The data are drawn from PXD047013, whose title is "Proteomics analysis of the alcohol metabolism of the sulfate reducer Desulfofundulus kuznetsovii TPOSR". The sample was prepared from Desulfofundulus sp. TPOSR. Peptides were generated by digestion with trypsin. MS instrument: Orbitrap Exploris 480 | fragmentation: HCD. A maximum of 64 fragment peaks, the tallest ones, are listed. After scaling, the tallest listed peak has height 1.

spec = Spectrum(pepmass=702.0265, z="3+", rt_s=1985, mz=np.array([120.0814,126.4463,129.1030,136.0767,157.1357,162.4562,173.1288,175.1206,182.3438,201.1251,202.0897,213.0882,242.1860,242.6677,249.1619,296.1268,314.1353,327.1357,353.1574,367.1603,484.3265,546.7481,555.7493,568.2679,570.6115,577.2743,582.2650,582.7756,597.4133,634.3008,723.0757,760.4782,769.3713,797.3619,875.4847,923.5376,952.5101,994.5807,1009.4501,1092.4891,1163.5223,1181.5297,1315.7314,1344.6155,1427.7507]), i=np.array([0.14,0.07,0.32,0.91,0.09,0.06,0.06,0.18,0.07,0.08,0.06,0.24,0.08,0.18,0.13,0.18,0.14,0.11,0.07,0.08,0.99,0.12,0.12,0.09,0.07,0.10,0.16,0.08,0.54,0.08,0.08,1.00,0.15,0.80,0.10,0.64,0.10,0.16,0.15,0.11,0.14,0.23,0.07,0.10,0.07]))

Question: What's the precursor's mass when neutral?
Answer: The calculation (m/z − 1.00728) × 3 returns 2103.058 Da.

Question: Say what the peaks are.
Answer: 136.0767 is imm Y; 175.1206 is y(1); 213.0882 is internal-PD; 242.6677 is y(4)^2; 296.1268 is internal-PDT-H2O; 314.1353 is internal-PDT; 327.1357 is internal-YY; 484.3265 is y(4); 546.7481 is b(11)-H2O^2; 555.7493 is b(11)^2; 577.2743 is b(6); 582.2650 is b(12)-H2O^2; 597.4133 is y(5); 634.3008 is b(7); 760.4782 is y(6); 769.3713 is a(8); 797.3619 is b(8); 923.5376 is y(7); 994.5807 is y(8); 1009.4501 is b(10); 1092.4891 is b(11)-H2O; 1163.5223 is b(12)-H2O; 1181.5297 is b(12)

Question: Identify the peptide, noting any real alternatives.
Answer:
#1 GADHPVGYPDTAYYLPVIR, 99%